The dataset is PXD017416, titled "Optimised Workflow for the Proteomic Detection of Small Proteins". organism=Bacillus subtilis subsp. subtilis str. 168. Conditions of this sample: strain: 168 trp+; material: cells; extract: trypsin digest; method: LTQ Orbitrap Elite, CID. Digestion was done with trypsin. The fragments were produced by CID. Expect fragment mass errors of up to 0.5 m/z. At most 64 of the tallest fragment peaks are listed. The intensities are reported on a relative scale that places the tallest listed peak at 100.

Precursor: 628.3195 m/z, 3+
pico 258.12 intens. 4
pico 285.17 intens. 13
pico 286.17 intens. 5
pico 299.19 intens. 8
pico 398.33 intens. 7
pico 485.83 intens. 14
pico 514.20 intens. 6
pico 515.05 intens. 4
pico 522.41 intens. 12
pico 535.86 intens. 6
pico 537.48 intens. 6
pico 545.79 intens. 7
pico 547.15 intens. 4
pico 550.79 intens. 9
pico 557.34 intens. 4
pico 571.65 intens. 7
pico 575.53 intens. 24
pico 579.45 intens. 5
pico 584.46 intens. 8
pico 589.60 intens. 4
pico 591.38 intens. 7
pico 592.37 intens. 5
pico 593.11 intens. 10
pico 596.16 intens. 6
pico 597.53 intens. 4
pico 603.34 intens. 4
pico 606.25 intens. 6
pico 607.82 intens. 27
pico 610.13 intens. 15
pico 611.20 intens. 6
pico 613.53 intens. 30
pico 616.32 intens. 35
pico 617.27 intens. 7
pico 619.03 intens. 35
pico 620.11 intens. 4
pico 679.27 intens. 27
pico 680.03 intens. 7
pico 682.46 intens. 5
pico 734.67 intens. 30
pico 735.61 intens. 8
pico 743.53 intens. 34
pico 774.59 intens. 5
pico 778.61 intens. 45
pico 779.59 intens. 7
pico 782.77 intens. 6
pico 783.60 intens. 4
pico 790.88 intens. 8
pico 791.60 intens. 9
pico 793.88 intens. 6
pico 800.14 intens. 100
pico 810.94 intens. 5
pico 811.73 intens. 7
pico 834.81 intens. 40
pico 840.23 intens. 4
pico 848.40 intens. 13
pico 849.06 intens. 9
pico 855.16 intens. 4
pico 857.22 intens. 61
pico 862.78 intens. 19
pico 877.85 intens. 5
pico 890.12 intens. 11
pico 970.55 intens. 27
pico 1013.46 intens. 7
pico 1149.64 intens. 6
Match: [Carbamidomethyl]-LNLQAHPYDFIETHK
Probability: 0.80
Other possibilities: nothing close
Annotation: 285.17 b2, 398.33 b3, 514.20 y4, 575.53 y9++, 597.53 b5, 679.27 y11++, 743.53 y12++, 774.59 y6, 790.88 y13-H2O++, 791.60 b13-H2O++ or y13-NH3++, 800.14 y13++, 848.40 y14-NH3++ or y14-H2O++, 857.22 y14++, 1149.64 y9